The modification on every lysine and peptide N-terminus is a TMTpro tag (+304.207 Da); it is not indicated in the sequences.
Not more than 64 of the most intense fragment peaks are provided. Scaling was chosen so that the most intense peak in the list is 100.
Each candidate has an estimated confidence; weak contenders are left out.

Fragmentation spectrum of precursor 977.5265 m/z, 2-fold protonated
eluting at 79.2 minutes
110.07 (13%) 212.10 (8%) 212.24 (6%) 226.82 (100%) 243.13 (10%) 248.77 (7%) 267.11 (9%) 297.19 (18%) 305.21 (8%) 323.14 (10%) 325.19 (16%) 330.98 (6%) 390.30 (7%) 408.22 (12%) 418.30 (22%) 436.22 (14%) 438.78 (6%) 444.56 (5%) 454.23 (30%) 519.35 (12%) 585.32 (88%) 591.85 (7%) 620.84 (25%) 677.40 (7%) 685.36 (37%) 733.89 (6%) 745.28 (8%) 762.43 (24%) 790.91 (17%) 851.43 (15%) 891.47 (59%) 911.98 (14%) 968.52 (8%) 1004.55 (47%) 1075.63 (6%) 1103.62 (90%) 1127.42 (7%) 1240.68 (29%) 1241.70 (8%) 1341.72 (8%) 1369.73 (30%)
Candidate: ITQDELVHEPGGLEL (secure, 99%)
Mass error: +0.2 ppm
Intensity explained: 74%
Protein: Uncharacterized protein (Bd2459, Q6MKE0)
Taxon: Bdellovibrio bacteriovorus
Peak annotations:
110.07 (13%)(imm(H)) 212.10 (8%)(int. PGG) 212.24 (6%)(none) 226.82 (100%)(none) 243.13 (10%)(y2-H2O) 248.77 (7%)(none) 267.11 (9%)(int. HE) 297.19 (18%)(none) 305.21 (8%)(tag ion) 323.14 (10%)(none) 325.19 (16%)(int. PGGL) 330.98 (6%)(none) 390.30 (7%)(a1) 408.22 (12%)(none) 418.30 (22%)(b1) 436.22 (14%)(none) 438.78 (6%)(none) 444.56 (5%)(none) 454.23 (30%)(int. PGGLE) 519.35 (12%)(b2) 585.32 (88%)(y6) 591.85 (7%)(none) 620.84 (25%)(b8++) 677.40 (7%)(none) 685.36 (37%)(b9++) 733.89 (6%)(b10++) 745.28 (8%)(none) 762.43 (24%)(b4) 790.91 (17%)(b12++) 851.43 (15%)(y8) 891.47 (59%)(b5) 911.98 (14%)(b14++) 968.52 (8%)(parent-H2O++) 1004.55 (47%)(b6) 1075.63 (6%)(a7) 1103.62 (90%)(b7) 1127.42 (7%)(none) 1240.68 (29%)(b8) 1241.70 (8%)(none) 1341.72 (8%)(a9) 1369.73 (30%)(b9)

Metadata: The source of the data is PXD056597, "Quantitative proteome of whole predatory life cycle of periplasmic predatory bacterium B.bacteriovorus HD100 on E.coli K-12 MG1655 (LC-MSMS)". Species: Bdellovibrio bacteriovorus HD100. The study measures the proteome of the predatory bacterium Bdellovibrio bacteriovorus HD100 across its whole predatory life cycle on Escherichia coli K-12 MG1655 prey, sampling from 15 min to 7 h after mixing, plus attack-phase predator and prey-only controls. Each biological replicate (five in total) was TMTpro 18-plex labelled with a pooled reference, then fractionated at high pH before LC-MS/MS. Sample details: strain: HD100 and K-12 MG1655; material: cell pellet; genotype: wild type; medium: Ca/HEPES buffer. The protein sample was treated with trypsin for digestion. MS instrument: Orbitrap Fusion Lumos.